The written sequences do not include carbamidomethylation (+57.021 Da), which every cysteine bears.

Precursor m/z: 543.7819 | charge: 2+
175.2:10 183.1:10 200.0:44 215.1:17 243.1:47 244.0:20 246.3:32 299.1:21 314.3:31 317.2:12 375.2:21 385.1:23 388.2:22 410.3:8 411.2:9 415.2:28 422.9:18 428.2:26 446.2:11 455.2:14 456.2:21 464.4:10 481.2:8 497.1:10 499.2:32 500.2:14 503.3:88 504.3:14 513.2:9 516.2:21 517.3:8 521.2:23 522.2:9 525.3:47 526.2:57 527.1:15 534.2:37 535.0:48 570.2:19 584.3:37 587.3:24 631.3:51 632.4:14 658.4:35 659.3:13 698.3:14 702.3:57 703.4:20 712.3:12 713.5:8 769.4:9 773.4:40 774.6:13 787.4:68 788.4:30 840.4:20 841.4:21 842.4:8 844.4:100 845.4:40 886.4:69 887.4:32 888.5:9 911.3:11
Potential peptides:
  LEAAAQGAEAR, probability 99%
PTMs: none; Molecular formula: C44H75N15O17; Precursor mass error: +2.5 ppm; Matched intensity: 46%; Backbone bonds with an ion: 9 of 10; Protein: Alpha-2-macroglobulin (MXAN_2974, Q1D840); Protein positions: 48-58; Taxon: Myxococcus xanthus; Neutral mass: 1085.549 Da
Assigned peaks: y9 844.4; y5 503.3; y7 702.3; y6 631.3; parent-H2O^2 535.0; b2 243.1; y9+i 845.4; y8 773.4; b6 584.3; y2 246.3; y4-H2O or a5 428.2; b4 385.1; b5 456.2; b9 841.4; y3 375.2; y7+i 703.4; y9^2 422.9; a2 215.1; y6+i 632.4; y5+i 504.3; b8 712.3; y4 446.2; y1 175.2; b9+i 842.4

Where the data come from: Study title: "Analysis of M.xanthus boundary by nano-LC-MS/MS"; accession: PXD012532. organism=Myxococcus xanthus DK 1622. Sample conditions: strain: DK1622; material: colony cells from interaction zone; medium: CTT agar (1.5%); pairing: wild type with wild type (non-boundary); genotype: wild type. The proteins were cleaved with trypsin. Instrument: LTQ Orbitrap Velos (fragmentation by CID). Fragment tolerance: 0.5 m/z.